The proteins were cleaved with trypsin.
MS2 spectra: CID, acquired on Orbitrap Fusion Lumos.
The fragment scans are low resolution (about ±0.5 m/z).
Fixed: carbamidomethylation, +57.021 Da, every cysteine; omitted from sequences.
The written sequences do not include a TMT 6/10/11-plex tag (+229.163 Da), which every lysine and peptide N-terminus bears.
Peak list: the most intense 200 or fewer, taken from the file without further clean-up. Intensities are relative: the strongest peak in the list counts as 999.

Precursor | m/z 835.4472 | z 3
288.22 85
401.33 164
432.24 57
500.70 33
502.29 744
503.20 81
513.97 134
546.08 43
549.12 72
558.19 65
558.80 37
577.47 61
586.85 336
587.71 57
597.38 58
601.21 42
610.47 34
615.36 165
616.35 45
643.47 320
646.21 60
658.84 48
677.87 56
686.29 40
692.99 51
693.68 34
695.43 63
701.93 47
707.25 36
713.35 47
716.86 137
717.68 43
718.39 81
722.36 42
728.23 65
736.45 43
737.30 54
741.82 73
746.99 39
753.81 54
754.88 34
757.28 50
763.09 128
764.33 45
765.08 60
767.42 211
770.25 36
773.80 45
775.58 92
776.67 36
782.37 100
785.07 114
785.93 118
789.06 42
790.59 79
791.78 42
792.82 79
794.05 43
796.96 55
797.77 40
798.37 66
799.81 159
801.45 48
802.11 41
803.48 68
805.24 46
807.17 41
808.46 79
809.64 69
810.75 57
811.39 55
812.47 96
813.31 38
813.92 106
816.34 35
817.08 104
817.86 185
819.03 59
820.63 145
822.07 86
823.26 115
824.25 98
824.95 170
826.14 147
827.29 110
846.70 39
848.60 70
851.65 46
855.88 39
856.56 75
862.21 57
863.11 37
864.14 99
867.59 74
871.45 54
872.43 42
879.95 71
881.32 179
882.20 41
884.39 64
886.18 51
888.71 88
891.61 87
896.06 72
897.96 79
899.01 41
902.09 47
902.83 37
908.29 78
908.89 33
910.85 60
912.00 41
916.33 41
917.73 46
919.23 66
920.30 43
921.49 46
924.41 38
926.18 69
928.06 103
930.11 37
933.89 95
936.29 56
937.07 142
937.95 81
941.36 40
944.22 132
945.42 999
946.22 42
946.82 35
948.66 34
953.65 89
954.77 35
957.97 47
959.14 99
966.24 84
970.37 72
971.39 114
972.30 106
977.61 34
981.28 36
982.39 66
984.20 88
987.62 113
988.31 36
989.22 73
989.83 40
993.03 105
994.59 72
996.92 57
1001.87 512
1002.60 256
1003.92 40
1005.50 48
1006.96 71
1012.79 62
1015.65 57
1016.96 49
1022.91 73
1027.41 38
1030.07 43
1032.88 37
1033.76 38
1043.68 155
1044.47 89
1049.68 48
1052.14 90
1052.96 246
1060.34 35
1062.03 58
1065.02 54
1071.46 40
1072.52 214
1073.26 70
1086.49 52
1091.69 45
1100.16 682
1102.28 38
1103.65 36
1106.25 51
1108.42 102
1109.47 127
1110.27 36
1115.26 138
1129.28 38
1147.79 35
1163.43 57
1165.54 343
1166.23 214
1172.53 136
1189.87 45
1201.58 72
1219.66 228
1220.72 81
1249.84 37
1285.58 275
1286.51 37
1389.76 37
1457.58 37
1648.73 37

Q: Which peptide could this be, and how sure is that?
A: SSAAM(ox)STYAGIFTDQLLTLLR
Probability correct: 99%

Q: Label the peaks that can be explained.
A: 945.42: b16^2+ | 502.29: y4 | 1100.16: b19-H2O^2+ | 1001.87: b17^2+ | 1165.54: b20^2+ | 586.85: b10^2+ | 643.47: b11^2+ | 1285.58: b11 | 1052.96: b18^2+ | 1219.66: y10 | 1072.52: y9 | 767.42: b13^2+ | 881.32: b7 | 824.95: b14^2+ | 615.36: y5 | 401.33: y3 | 1043.68: b18-H2O^2+ | 716.86: b12^2+ | 1172.53: b10 | 993.03: b17-H2O^2+ | 812.47: y14^2+ | 288.22: y2 | 503.20: y4 isotope | 1220.72: y10 isotope | 856.56: y7 | 597.38: y5-H2O | 616.35: y5 isotope | 882.20: b7 isotope | 1389.76: y12 | 1648.73: b14 | 1286.51: b11 isotope

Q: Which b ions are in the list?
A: b7, b10, b11, b12, b13, b14, b16, b17, b18 and b20.